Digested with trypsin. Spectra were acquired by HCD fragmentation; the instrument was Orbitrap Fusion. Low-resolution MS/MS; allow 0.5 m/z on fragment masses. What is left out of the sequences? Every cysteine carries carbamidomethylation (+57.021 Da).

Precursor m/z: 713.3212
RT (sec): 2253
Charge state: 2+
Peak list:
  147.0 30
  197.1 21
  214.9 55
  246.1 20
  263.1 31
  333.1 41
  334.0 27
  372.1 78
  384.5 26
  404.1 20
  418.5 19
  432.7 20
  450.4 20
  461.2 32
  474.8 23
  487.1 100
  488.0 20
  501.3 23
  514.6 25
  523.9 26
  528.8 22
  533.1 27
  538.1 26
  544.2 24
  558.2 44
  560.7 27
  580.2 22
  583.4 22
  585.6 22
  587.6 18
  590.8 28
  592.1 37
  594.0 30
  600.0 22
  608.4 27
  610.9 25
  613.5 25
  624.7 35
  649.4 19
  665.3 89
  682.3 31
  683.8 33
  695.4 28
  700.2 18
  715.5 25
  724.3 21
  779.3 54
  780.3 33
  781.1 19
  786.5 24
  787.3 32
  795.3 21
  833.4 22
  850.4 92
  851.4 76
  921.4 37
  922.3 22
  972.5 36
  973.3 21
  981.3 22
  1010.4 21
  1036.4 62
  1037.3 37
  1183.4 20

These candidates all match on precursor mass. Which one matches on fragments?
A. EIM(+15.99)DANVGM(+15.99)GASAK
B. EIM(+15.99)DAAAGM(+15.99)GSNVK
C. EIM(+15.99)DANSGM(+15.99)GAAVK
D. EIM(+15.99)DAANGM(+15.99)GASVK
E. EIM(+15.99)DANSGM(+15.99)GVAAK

D
In terms of matched b and y ions, the counts are 8 for A, 10 for B, 10 for C, 13 for D and 9 for E.

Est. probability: 99%
Annotated peaks:
| m/z | ion |
|---|---|
| 147.0 | y1 |
| 214.9 | a2 |
| 246.1 | y2 |
| 333.1 | y3 |
| 372.1 | b3-H2O |
| 404.1 | y4 |
| 461.2 | y5 |
| 487.1 | b4-H2O |
| 488.0 | b4-H2O isotope |
| 558.2 | b5-H2O |
| 592.1 | y12++ |
| 665.3 | y7 |
| 779.3 | y8 |
| 780.3 | y8 isotope |
| 850.4 | y9 |
| 921.4 | y10 |
| 922.3 | y10 isotope |
| 1036.4 | y11 |
| 1037.3 | y11 isotope |
| 1183.4 | y12 |